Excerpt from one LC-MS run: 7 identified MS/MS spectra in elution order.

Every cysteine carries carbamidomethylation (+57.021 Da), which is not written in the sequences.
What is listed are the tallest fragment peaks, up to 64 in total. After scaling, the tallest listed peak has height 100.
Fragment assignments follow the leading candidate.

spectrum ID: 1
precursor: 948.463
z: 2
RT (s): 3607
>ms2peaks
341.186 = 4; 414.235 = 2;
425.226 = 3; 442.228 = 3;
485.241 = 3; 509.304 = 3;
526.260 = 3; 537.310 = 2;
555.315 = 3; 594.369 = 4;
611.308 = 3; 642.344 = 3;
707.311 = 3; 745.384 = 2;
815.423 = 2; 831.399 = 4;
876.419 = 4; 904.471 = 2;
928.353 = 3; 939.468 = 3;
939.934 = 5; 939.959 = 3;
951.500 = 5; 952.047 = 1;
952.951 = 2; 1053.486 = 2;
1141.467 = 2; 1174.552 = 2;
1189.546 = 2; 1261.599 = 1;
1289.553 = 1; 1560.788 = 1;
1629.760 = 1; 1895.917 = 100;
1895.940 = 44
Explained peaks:
m/z 1053.486: y(9)
m/z 341.186: b(4)
m/z 442.228: b(5) +T
m/z 555.315: b(6) +I
m/z 642.344: b(7) +S
m/z 537.310: b(6)-H2O
m/z 414.235: a(5)
m/z 939.468: precursor-H2O 2+
m/z 939.934: precursor-NH3 2+
Proposed peptide: TPAATISSNDSMEIVMTK
Confidence in the match: strong
Modified residues: none | Calculated monoisotopic mass: 1894.9016 Da | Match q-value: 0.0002

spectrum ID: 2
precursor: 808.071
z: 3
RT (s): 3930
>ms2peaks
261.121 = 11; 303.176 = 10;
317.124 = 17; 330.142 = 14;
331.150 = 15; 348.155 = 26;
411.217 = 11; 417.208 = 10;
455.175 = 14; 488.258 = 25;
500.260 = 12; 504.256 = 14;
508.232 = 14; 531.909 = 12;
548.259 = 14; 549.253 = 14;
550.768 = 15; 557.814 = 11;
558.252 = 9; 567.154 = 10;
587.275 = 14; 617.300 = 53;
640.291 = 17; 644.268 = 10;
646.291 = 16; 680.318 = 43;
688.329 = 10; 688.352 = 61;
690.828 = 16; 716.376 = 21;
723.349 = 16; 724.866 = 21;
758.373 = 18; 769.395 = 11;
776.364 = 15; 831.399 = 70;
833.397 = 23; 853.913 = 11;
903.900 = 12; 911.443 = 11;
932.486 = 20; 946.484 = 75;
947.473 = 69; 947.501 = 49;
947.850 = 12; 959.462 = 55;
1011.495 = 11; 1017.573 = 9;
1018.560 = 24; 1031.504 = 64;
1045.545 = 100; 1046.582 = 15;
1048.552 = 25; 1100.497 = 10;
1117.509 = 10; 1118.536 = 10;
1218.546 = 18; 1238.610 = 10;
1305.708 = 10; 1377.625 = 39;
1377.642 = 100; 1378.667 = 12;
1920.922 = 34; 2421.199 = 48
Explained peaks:
m/z 303.176: y(2) +QR
m/z 488.258: y(4) +NA
m/z 617.300: y(5) +E
m/z 716.376: y(6) +V
m/z 831.399: y(7) +D
m/z 959.462: y(8) +Q
m/z 1117.509: y(10) +SA
m/z 1377.642: y(12) +PY
m/z 776.364: b(7)
m/z 946.484: b(9) +LG
m/z 1045.545: b(10) +V
m/z 853.913: b(16) 2+
m/z 1100.497: y(10)-NH3
m/z 680.318: y(12)-H2O 2+
m/z 558.252: b(5)-H2O
m/z 758.373: b(7)-H2O
m/z 688.352: b(13)-NH3 2+
m/z 261.121: internal-PY
m/z 330.142: internal-PYS-H2O
m/z 348.155: internal-PYS
Proposed peptide: KMNAMISLGVPYSAQDVENAQR
Confidence in the match: strong
Modified residues: none | Calculated monoisotopic mass: 2421.1781 Da | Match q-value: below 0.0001

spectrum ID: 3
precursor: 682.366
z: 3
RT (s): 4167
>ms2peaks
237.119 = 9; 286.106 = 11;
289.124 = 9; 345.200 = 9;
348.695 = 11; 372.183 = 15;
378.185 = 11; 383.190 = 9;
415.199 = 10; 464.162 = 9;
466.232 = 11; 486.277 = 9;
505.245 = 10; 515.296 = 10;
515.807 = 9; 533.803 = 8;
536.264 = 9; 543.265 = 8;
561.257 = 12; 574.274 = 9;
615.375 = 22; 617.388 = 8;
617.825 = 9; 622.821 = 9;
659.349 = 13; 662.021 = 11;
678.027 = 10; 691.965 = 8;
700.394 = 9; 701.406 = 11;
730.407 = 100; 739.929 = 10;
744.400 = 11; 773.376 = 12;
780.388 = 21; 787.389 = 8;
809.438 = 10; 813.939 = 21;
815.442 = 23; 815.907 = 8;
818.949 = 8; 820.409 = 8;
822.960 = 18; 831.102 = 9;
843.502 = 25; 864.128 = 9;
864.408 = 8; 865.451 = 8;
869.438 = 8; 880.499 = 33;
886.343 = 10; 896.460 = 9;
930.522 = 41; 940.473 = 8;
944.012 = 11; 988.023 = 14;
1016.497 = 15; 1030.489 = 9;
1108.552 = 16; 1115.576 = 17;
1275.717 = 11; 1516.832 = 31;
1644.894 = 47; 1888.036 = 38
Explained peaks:
m/z 615.375: y(6)
m/z 730.407: y(7) +D
m/z 843.502: y(8) +I
m/z 930.522: y(9) +S
m/z 515.296: y(10) 2+ +V
m/z 701.406: y(13) 2+ +KPF
m/z 1516.832: y(14) +D
m/z 1644.894: y(15) +Q
m/z 822.960: y(15) 2+
m/z 944.012: y(17) 2+ +EI
m/z 869.438: b(8)
m/z 1016.497: b(9) +F
m/z 1115.576: b(10) +V
m/z 813.939: y(15)-H2O 2+
m/z 383.190: b(4)-H2O
m/z 378.185: b(7)-NH3 2+
Proposed peptide: ASEIQDKPFVSIDQALVGK
Confidence in the match: very strong
Modified residues: none | Calculated monoisotopic mass: 2044.0841 Da | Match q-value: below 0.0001

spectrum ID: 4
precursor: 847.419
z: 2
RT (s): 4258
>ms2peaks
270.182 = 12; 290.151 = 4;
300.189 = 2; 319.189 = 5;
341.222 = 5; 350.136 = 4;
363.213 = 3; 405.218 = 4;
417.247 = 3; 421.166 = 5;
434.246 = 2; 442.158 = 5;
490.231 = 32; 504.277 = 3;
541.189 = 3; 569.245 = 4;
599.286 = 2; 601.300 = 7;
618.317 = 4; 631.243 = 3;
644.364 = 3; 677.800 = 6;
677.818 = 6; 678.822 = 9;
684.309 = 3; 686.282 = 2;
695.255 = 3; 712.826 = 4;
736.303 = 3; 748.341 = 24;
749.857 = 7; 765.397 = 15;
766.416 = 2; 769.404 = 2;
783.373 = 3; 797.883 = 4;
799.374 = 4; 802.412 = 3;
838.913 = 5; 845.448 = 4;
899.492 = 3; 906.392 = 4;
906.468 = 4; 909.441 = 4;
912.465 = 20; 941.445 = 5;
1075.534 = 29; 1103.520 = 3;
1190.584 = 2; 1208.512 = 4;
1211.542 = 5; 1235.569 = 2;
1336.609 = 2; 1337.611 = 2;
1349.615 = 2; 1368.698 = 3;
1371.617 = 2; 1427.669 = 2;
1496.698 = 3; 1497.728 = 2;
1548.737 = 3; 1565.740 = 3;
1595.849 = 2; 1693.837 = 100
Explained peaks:
m/z 490.231: y(4)
m/z 618.317: y(5) +K
m/z 765.397: y(6) +F
m/z 912.465: y(7) +F
m/z 1075.534: y(8) +Y
m/z 712.826: y(11) 2+ +AYD
m/z 748.341: y(12) 2+ +A
m/z 797.883: y(13) 2+ +V
m/z 270.182: b(3) +VVA
m/z 341.222: b(4) +A
m/z 504.277: b(5) +Y
m/z 1336.609: y(10)-NH3
m/z 601.300: b(6)-H2O
m/z 838.913: precursor-NH3 2+
m/z 1693.837: precursor
m/z 350.136: internal-AYD
m/z 442.158: internal-YDY
m/z 1337.611: y(10)-NH3 isotope
Proposed peptide: VVAAYDYFFKPMDK
Confidence in the match: very strong
Modified residues: none | Calculated monoisotopic mass: 1692.8222 Da | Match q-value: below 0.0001

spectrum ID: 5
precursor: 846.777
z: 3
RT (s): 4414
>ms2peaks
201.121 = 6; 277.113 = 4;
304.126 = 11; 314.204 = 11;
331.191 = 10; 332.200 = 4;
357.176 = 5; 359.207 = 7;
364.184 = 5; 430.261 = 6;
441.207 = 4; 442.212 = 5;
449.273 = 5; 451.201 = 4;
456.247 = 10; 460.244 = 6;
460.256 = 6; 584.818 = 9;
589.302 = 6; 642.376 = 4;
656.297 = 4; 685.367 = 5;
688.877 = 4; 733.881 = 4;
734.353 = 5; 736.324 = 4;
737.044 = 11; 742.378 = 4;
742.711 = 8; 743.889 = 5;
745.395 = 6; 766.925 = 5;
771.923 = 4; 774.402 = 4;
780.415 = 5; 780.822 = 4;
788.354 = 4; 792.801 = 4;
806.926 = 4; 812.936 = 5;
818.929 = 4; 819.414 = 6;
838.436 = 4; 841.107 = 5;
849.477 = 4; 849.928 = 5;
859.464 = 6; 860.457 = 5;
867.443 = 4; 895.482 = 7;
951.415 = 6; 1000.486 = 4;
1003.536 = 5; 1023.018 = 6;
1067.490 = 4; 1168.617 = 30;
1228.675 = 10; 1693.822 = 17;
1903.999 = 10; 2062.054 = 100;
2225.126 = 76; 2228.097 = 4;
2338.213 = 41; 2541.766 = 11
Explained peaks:
m/z 359.207: y(3) +PSR
m/z 460.256: y(4) +T
m/z 589.302: y(5) +E
m/z 766.925: y(14) 2+
m/z 859.464: y(16) 2+ +NA
m/z 1903.999: y(18) +DA
m/z 2062.054: y(20) +GT
m/z 2225.126: y(21) +Y
m/z 742.378: y(21) 3+
m/z 2338.213: y(22) +I
m/z 201.121: b(2) +TV
m/z 314.204: b(3) +I
m/z 1023.018: y(20)-NH3 2+
m/z 841.107: precursor-NH3 3+
m/z 742.711: y(21) 3+ isotope
Proposed peptide: TVIYGTDANAISVANALKFETPSR
Confidence in the match: strong
Modified residues: none | Calculated monoisotopic mass: 2537.3126 Da | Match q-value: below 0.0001

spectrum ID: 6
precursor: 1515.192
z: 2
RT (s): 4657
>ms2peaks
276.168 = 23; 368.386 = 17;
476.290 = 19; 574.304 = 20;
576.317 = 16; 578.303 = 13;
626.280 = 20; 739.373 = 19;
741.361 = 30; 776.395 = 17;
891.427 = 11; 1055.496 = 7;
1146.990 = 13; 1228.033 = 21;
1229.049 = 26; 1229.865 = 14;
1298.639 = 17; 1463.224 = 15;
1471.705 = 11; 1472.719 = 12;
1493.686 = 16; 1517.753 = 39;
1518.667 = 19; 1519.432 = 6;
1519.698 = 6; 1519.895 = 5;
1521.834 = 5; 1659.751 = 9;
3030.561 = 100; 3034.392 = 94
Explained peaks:
m/z 276.168: y(2) +TR
m/z 476.290: y(4) +IS
m/z 776.395: y(7) +GNE
m/z 1659.751: y(14)
m/z 576.317: b(5)
m/z 739.373: b(6) +Y
m/z 1471.705: b(12)
m/z 1472.719: b(12) isotope
Proposed peptide: SDFLIYPEYEITNDEFYNGNEISTR
Confidence in the match: strong
Modified residues: none | Calculated monoisotopic mass: 3028.3614 Da | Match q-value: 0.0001

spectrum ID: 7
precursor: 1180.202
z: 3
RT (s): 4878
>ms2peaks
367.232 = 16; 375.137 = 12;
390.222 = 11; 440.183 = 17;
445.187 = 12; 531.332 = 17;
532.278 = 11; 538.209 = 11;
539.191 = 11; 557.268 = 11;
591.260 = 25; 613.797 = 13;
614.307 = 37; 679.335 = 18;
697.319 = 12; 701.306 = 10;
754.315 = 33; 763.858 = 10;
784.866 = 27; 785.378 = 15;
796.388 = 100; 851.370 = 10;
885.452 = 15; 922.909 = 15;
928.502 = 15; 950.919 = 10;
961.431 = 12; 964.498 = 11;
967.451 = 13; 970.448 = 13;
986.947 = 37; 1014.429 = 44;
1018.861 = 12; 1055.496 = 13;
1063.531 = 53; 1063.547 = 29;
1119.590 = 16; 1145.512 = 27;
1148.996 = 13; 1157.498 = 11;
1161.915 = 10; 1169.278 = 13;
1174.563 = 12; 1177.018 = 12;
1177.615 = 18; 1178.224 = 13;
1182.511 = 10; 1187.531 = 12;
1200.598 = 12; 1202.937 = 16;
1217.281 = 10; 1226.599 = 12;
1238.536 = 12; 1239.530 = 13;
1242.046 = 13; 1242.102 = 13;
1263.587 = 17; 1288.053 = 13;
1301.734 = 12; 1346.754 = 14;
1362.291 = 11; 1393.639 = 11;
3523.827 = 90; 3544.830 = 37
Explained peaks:
m/z 697.319: y(5)
m/z 796.388: y(6) +V
m/z 1063.547: y(9) +PGI
m/z 532.278: y(9) 2+
m/z 1226.599: y(10) +Y
m/z 613.797: y(10) 2+
m/z 950.919: y(17) 2+
m/z 591.260: b(4)
m/z 754.315: b(5) +Y
m/z 851.370: b(6) +P
m/z 1014.429: b(7) +Y
m/z 1182.511: b(9) +PA
m/z 763.858: y(13)-NH3 2+
m/z 445.187: b(3)-NH3
m/z 367.232: internal-PGIV
m/z 440.183: internal-FEY
Proposed peptide: QWFEYPYPAATNVAGNEGGMEYPGIVFCGWK
Confidence in the match: strong
Modified residues: only the fixed ones | Calculated monoisotopic mass: 3537.5798 Da | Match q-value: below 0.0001

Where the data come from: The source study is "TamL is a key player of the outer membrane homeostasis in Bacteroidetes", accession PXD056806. The sample was taken from Flavobacterium johnsoniae. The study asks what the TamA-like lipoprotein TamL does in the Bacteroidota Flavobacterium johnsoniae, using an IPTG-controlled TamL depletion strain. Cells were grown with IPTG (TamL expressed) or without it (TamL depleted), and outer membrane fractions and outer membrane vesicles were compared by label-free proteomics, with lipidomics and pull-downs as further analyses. The digest was prepared with trypsin. The mass spectrometer was timsTOF Pro.